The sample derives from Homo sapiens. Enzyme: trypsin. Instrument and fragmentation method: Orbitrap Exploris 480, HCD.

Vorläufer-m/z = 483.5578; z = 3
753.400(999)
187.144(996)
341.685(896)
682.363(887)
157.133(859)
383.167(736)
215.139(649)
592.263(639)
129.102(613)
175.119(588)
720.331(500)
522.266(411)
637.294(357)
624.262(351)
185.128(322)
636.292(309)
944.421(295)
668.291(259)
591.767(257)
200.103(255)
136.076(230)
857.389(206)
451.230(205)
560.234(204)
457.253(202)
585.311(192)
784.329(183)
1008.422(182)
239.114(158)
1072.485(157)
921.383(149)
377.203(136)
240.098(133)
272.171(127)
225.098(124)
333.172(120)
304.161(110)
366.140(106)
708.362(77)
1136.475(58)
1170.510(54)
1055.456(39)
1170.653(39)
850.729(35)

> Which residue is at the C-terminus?
Arginine, i.e. R.

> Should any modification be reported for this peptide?
Yes, oxidation on M7.

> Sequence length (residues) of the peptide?
The peptide has 12 residues.

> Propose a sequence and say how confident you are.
{"LAQQSHM[+15.9949]DAFER": 0.99}

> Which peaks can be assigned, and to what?
a2 157.133; y1 175.119; b2 185.128; y2 304.161; b6++ 333.172; y3 451.230; y4 522.266; y9-NH3++ 560.234; y10-NH3++ 624.262; y11-CH4SO++ 636.292; y5 637.294; y11++ 668.291; y6-CH4SO 720.331; y6 784.329; y7-CH4SO 857.389; y7 921.383; y8-CH4SO 944.421; y8 1008.422; y9-CH4SO 1072.485; y9 1136.475